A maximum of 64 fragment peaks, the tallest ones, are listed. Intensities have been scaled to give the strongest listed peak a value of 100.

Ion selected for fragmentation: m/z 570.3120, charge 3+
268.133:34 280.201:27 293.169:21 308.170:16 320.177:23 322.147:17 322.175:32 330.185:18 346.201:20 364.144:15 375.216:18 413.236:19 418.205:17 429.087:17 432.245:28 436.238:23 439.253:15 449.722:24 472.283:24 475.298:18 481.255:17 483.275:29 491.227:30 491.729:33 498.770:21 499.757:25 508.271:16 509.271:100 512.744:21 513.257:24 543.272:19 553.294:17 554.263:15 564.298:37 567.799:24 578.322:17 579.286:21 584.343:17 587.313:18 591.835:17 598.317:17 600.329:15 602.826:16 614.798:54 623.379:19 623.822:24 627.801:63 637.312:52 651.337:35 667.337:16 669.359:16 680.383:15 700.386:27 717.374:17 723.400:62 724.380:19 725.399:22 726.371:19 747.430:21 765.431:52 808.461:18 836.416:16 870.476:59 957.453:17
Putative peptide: INQELAGLFTLFSQK [90%]
Explained intensity: 21%
Cleavages seen: 6 of 14
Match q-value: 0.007
Stretches of unproven order: I1-L5, T10-L11, F12-K15
Fragment assignments: 483.28 = y8-H2O²⁺, 509.27 = y4, 598.32 = b5, 651.34 = b6-H2O, 669.36 = b6, 723.40 = y6, 726.37 = b7, 870.48 = y7

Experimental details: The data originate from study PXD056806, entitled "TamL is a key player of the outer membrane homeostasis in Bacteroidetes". In terms of species, the sample is from Flavobacterium johnsoniae. Experimental condition: medium: CYE medium. The proteins underwent trypsin digestion. Acquisition instrument: timsTOF Pro.